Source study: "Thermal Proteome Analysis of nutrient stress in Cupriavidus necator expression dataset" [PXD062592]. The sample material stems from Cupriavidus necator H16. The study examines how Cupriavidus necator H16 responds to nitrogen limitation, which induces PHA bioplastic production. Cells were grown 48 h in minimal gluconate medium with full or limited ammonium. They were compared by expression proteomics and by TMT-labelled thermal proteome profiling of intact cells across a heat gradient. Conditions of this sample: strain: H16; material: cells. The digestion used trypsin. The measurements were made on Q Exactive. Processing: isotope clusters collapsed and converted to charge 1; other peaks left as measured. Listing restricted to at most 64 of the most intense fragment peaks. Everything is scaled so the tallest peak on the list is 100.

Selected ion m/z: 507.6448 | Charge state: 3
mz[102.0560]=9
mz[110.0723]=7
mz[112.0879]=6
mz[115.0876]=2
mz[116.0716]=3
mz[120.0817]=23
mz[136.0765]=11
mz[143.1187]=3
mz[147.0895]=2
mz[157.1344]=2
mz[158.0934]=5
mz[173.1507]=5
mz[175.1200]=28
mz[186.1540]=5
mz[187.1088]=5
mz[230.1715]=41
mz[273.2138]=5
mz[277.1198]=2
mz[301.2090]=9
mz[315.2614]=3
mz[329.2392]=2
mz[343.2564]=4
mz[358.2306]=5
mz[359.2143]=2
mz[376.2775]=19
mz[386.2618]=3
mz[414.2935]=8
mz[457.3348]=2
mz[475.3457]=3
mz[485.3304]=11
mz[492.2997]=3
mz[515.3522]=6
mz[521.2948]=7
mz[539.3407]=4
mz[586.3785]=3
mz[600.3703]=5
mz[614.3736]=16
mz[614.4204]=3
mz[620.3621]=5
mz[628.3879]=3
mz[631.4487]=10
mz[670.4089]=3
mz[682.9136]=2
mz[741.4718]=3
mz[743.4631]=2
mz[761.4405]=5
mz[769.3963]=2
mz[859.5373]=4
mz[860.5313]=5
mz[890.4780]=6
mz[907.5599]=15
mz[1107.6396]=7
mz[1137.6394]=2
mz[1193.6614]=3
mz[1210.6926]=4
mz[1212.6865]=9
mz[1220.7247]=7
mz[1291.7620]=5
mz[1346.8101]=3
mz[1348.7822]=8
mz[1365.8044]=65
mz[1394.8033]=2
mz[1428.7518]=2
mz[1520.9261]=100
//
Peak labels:
m/z 175.1200: y1
m/z 631.4487: y3
m/z 907.5599: y5
m/z 1107.6396: y7
m/z 1220.7247: y8
m/z 301.2090: b1
m/z 414.2935: b2
m/z 485.3304: b3
m/z 614.3736: b4
m/z 761.4405: b5
m/z 890.4780: b6
m/z 1346.8101: b8
m/z 158.0934: y1-NH3
m/z 515.3522: y2-NH3
m/z 614.4204: y3-NH3
m/z 743.4631: y4-NH3
m/z 273.2138: a1
m/z 457.3348: a3
m/z 586.3785: a4
m/z 1520.9261: precursor
m/z 102.0560: Imm-E
m/z 112.0879: Imm-R-NH3
m/z 120.0817: Imm-F
m/z 230.1715: tag ion
Candidate: (tmt)-AIAEFEVK(tmt)R
ID confidence: 0.99
PTMs: a TMT 6/10/11-plex tag on the N-terminus and a TMT 6/10/11-plex tag on K8
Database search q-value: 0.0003
Cleavage: one end was not made by the enzyme